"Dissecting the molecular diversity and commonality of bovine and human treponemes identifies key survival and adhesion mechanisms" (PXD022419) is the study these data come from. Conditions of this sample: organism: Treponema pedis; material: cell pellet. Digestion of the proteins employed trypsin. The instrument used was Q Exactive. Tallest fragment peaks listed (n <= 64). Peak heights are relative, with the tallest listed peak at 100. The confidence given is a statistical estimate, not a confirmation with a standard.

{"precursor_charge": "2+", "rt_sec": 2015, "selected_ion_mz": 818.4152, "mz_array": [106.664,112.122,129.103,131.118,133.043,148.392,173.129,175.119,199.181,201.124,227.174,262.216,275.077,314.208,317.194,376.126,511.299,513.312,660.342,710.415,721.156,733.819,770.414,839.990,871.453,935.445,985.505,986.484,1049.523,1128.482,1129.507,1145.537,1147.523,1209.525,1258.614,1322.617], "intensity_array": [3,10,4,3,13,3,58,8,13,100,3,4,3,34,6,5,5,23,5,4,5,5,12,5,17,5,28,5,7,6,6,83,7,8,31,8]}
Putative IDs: {"TVIIC[Carbamidomethyl]NTSSM[Oxidation]PVAAR": "99%"}
PTMs: carbamidomethylation on C5 and oxidation on M10
Formula: C67H118N20O23S2
Calculated monoisotopic mass: 1634.8120 Da
Precursor mass error: +2.3 ppm
Bonds covered: 9 of 14
Precursor neutral mass: 1634.816 Da
Residues the ladder does not order: T1-V2, T7-S9, P11-V12
Peak annotations:
ion	m/z
imm(C(cam))	133.04
a2	173.13
y1	175.12
II-CO internal	199.18
b2	201.12
II internal	227.17
b3	314.21
y3	317.19
C[Carbamidomethyl]NT internal	376.13
y5	513.31
y6	660.34
y8-CH4SO	770.41
y9	935.45
y10-CH4SO	985.51
y10	1049.52
y11-CH4SO	1145.54
y11	1209.53
y12-CH4SO	1258.61
y12	1322.62